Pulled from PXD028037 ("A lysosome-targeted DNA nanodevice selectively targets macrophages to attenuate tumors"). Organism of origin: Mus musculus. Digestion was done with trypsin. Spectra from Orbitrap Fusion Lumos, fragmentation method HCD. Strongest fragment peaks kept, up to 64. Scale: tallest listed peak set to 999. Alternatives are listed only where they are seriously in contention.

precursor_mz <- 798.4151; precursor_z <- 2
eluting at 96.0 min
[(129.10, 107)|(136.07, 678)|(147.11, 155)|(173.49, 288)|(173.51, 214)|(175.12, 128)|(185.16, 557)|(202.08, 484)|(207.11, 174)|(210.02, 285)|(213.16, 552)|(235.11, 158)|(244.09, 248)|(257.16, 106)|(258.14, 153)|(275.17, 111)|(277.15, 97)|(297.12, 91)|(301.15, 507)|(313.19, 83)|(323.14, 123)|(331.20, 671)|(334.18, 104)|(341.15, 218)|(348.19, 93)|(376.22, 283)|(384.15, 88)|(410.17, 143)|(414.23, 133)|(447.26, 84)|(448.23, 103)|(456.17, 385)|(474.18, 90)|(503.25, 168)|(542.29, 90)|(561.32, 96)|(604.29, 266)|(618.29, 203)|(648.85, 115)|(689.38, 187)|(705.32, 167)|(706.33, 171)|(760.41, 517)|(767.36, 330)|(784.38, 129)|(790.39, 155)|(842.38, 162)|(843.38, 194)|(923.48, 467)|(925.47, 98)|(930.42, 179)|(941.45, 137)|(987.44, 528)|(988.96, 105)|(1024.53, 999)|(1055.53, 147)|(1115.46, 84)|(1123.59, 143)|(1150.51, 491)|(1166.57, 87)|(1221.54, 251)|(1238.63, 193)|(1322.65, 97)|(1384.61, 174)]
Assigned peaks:
129.10,y_1-18
147.11,y_1
202.08,b_2
257.16,y_2-18
258.14,y_2-17
275.17,y_2
301.15,b_3
414.23,b_4
542.29,b_5
618.29,y_5
705.32,y_6
842.38,y_7
941.45,y_8
Potential peptides:
  SNVLQIVHSPMDQK (confidence 0.99)
Modifications: none; Elemental formula: C68H114N20O22S; Calculated mass: 1594.8137 Da; Mass error: +1.2 ppm; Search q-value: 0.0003; Protein match: SLAM family member 5 (Cd84, Q18PI6); Position in protein: 172-185; Organism: Mus musculus
Probable co-eluting peptide: VLYAYGYYTGDPSK, charge 2, m/z 798.88; its peaks: b_2 213.16, y_3 331.20, b_3 376.22, b_4 447.26, y_5 503.25, y_6 604.29, y_8 930.42, y_9 987.44, y_11 1221.54, y_12 1384.61